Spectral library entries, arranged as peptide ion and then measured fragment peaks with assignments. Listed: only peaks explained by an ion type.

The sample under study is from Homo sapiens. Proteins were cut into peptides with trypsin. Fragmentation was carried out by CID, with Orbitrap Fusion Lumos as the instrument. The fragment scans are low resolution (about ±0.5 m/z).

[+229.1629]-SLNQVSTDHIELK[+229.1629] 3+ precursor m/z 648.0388
[
376.3 = 21 "y1"
377.4 = 3 "y1 M+1"
434.9 = 27 "y5²⁺"
489.4 = 33 "y2"
490.3 = 4 "y2 M+1"
492.4 = 2 "y6²⁺"
544.4 = 5 "b3"
586.5 = 9 "y8²⁺"
600.5 = 8 "y3-H2O"
606.5 = 83 "b9²⁺"
618.5 = 100 "y3"
619.5 = 8 "y3 M+1"
636.2 = 23 "y9²⁺"
642.2 = 24 "p-H2O³⁺"
663.0 = 20 "b10²⁺"
672.5 = 16 "b4"
727.5 = 41 "b11²⁺"
731.5 = 46 "y4"
732.5 = 5 "y4 M+1"
771.6 = 17 "b5"
784.1 = 13 "b12²⁺"
813.5 = 2 "y12²⁺"
858.6 = 7 "b6"
868.6 = 7 "y5"
959.6 = 6 "b7"
983.6 = 3 "y6"
1074.6 = 51 "b8"
1075.6 = 7 "b8 M+1"
1171.7 = 3 "y8"
]
Match confidence: 99%

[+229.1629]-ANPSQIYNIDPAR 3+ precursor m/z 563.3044
[
286.2 = 8 "y5²⁺"
343.3 = 30 "y3"
415.3 = 19 "b2"
420.8 = 65 "b6²⁺"
424.8 = 27 "y7²⁺"
458.3 = 64 "y4"
481.4 = 17 "y8²⁺"
502.3 = 50 "b7²⁺"
545.4 = 24 "y9²⁺"
557.5 = 20 "p-H2O³⁺"
571.4 = 22 "y5"
599.5 = 13 "b4"
615.9 = 100 "b9²⁺"
685.4 = 51 "y6"
727.5 = 62 "b5"
831.4 = 10 "y7-NH3"
840.5 = 45 "b6"
848.5 = 45 "y7"
961.6 = 13 "y8"
]
Match confidence: 99%

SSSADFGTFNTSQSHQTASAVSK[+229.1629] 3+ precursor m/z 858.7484
[
376.3 = 27 "y1"
448.2 = 14 "b5"
463.3 = 100 "y2"
464.3 = 15 "y2 M+1"
562.5 = 77 "y3"
563.4 = 19 "y3 M+1"
577.3 = 10 "b6-H2O"
579.5 = 10 "y9²⁺"
595.3 = 21 "b6"
623.1 = 26 "y10²⁺"
633.5 = 32 "y4"
720.5 = 63 "y5"
721.5 = 24 "y5 M+1"
730.7 = 43 "y12²⁺"
753.4 = 15 "b8"
781.3 = 41 "y13²⁺"
791.6 = 30 "y6"
792.6 = 10 "y6 M+1"
801.0 = 21 "y21³⁺"
838.3 = 91 "y14²⁺"
892.7 = 27 "b17²⁺ or y7"
911.4 = 43 "y15²⁺"
971.6 = 26 "b19²⁺"
990.4 = 61 "y17²⁺"
1007.3 = 39 "b20²⁺"
1064.0 = 19 "y18²⁺"
1157.7 = 16 "y9"
]
Match confidence: 99%